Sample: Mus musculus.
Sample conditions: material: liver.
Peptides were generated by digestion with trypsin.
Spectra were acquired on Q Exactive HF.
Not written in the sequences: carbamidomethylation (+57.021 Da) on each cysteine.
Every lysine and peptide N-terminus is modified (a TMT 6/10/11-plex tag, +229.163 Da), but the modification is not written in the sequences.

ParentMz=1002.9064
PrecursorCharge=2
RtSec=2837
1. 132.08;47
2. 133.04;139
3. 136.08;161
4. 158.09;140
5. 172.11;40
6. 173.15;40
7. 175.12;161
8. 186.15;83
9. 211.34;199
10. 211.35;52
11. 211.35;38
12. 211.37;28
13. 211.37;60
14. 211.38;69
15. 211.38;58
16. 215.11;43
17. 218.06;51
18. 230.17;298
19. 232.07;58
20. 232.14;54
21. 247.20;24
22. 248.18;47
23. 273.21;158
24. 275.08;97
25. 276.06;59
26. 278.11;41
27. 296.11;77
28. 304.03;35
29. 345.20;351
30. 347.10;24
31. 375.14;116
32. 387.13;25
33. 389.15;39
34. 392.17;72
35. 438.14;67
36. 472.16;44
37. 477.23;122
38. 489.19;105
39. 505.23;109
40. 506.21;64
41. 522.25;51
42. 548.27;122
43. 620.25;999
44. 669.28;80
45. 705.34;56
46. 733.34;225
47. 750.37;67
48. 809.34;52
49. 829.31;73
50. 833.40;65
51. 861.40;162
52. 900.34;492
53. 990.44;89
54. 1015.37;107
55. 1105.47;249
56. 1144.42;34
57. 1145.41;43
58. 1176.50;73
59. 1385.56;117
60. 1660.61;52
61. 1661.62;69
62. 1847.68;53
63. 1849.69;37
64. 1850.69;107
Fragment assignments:
  133.04 C(cam) immonium
  136.08 Y immonium
  158.09 y1-NH3
  175.12 y1
  215.11 y2-NH3
  218.06 internal-CG
  230.17 intact tag
  232.07 internal-AC
  232.14 y2
  275.08 internal-NC
  276.06 internal-CD
  278.11 internal-YN
  345.20 b1
  347.10 internal-DAC
  375.14 y3-NH3
  389.15 internal-CDL
  392.17 y3
  438.14 internal-CYN
  477.23 a2
  489.19 y4-NH3
  505.23 b2
  506.21 y4
  620.25 b3
  669.28 y5
  705.34 a4
  733.34 b4
  829.31 y6
  833.40 a5
  861.40 b5
  900.34 y7
  990.44 b6
  1015.37 y8
  1105.47 b7
  1144.42 y9
  1145.41 y9 isotope
  1176.50 b8
  1385.56 y11
  1660.61 y13
  1661.62 y13 isotope
Leading candidate: DCDLQEDACYNCGR (prob. 99%)
Modified residues: only the fixed ones
Error: +0.4 ppm
Share of listed intensity explained: 77%
Backbone bonds with an ion: 13 of 13
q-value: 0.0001
Order taken from the database: none